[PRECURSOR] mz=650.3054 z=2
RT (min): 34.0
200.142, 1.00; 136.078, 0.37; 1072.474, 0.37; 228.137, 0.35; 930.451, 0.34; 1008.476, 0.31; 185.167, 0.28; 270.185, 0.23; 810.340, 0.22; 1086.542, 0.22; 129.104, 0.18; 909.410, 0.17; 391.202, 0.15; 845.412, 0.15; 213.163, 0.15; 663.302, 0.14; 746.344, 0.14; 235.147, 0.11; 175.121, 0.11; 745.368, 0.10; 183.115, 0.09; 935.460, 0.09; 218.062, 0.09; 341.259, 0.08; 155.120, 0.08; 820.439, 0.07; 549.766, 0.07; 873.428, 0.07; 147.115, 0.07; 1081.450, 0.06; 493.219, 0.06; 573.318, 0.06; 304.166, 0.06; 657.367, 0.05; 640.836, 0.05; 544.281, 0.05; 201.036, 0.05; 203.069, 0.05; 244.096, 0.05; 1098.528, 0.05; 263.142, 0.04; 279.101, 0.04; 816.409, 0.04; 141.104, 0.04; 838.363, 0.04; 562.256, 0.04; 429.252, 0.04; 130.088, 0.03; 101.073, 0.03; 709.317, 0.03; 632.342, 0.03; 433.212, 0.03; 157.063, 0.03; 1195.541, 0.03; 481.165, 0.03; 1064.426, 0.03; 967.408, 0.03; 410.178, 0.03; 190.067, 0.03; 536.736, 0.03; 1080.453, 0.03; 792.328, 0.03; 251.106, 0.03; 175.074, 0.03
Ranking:
- NIYVM(ox)TEEER | 99%
Modified residues: oxidation on M5 | Formula: C54H86N14O21S | Mass error: +11.5 ppm | Explained intensity: 53% | Observed mass: 1298.596 Da | Residues the ladder does not order: N1-I2
Annotated peaks:
y1: 175.121
y2: 304.166
y3: 433.212
y4: 562.256
y5: 663.302
y6: 810.340
y7: 909.410
y8: 1072.474
y8++: 536.736
b2: 228.137
b3: 391.202
y6-CH4SO: 746.344
y6-H2O: 792.328
y7-CH4SO: 845.412
y8-CH4SO: 1008.476
a2: 200.142
internal YV-CO: 235.147
internal YV: 263.142
internal YVM(ox): 410.178
immonium Y: 136.078

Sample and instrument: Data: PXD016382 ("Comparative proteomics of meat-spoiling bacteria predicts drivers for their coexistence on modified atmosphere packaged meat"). Conditions of this sample: material: bacterial cells; medium: meat simulation medium; time: exponential growth phase. The proteins were cleaved with trypsin. Mass spectrometer: Q Exactive HF-X. Fragmentation method: HCD.